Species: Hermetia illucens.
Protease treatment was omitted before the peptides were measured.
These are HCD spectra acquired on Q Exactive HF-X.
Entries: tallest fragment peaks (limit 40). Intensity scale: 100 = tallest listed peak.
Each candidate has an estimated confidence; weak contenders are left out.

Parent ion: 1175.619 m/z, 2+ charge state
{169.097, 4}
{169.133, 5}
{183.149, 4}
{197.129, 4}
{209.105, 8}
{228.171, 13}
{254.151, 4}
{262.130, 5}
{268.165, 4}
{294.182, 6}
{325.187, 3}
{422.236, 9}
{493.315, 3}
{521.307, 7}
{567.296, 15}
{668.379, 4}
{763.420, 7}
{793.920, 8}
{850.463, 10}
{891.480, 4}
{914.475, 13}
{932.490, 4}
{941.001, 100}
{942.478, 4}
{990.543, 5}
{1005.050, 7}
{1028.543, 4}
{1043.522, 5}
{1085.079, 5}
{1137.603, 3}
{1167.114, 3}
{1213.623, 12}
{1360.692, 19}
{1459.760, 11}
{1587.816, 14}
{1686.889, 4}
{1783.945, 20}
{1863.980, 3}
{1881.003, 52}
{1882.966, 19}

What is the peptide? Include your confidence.
#1 (pyro)-QMVKPPVQVFGLEGRYATALY, confident, 99%

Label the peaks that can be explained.
941.00: y17^2; 1881.00: y17; 1783.95: y16; 1360.69: y12; 567.30: b5; 1587.82: y14; 228.17: int(VK); 914.48: y8; 1213.62: y11; 1459.76: y13; 521.31: int(PPVQV); 1005.05: y18^2; 763.42: b7; 294.18: int(PPV); 1043.52: y9; 990.54: b9; 1085.08: b20^2; 169.13: int(PV-28); 197.13: int(PV); 891.48: b8; 1028.54: b19^2; 932.49: y17-17^2; 1686.89: y15; 668.38: int(PPVQVF); 325.19: int(PVQ); 1167.11: prec-17^2; 1863.98: y17-17; 1137.60: b10

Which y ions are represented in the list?
y8, y9, y11, y12, y13, y14, y15, y16, y17 and y18.